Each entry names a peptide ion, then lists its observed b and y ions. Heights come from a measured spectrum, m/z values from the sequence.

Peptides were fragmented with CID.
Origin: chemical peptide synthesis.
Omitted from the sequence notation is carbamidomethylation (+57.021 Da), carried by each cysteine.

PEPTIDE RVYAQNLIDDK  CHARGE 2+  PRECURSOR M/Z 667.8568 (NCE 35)
256.177 | 10 (b2) / 262.140 | 440 (y2) / 359.193 | 40 (y6++) / 366.693 | 20 (b6++) / 377.167 | 280 (y3) / 419.240 | 50 (b3) /
423.235 | 40 (b7++) / 490.277 | 220 (b4) / 603.335 | 70 (y5) / 618.336 | 140 (b5) / 717.378 | 60 (y6) / 732.379 | 220 (b6) /
845.463 | 380 (b7) / 916.473 | 40 (y8) / 958.547 | 650 (b8) / 1073.574 | 1000 (b9) / 1079.537 | 30 (y9) / 1178.605 | 50 (y10) /
1188.601 | 410 (b10)

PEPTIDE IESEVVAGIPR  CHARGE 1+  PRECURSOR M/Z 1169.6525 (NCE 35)
442.277 | 40 (y4) / 513.314 | 50 (y5) / 558.277 | 20 (b5) / 612.383 | 40 (y6) / 657.345 | 10 (b6) / 711.451 | 410 (y7) /
728.383 | 20 (b7) / 785.404 | 70 (b8) / 840.494 | 40 (y8) / 898.488 | 40 (b9) / 927.526 | 1000 (y9) / 1056.568 | 30 (y10)

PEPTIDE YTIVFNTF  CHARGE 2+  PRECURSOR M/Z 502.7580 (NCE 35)
166.086 | 1000 (y1) / 265.118 | 140 (b2) / 267.134 | 860 (y2) / 738.382 | 140 (b6) / 839.430 | 386 (b7) / 841.445 | 35 (y7)

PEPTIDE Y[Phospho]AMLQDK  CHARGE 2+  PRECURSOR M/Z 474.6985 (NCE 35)
147.113 | 40 (y1) / 262.140 | 460 (y2) / 315.074 | 450 (b2) / 317.665 | 20 (y5++) / 390.198 | 520 (y3) / 446.115 | 560 (b3) /
503.282 | 950 (y4) / 559.199 | 300 (b4) / 634.323 | 1000 (y5) / 687.257 | 270 (b5) / 705.360 | 50 (y6) / 802.284 | 110 (b6)

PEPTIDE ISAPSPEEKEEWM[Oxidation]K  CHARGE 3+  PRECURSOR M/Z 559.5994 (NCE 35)
201.123 | 80 (b2) / 272.160 | 20 (b3) / 498.229 | 40 (y7++) / 553.298 | 20 (b6) / 611.276 | 50 (y9++) / 654.792 | 50 (y10++) /
703.319 | 930 (y11++) / 738.837 | 1000 (y12++) / 765.843 | 30 (b13++) / 782.353 | 630 (y13++)

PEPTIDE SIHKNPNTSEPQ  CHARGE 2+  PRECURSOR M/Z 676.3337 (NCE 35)
244.129 | 690 (y2) / 338.182 | 60 (b3) / 460.204 | 110 (y4) / 466.277 | 190 (b4) / 490.251 | 30 (b9++) / 554.773 | 40 (b10++) /
561.251 | 40 (y5) / 576.276 | 600 (y10++) / 580.320 | 340 (b5) / 603.299 | 320 (b11++) / 772.347 | 260 (y7) / 791.416 | 100 (b7) /
886.390 | 160 (y8) / 892.464 | 50 (b8) / 979.496 | 130 (b9) / 1014.485 | 190 (y9) / 1108.538 | 1000 (b10) / 1151.544 | 20 (y10)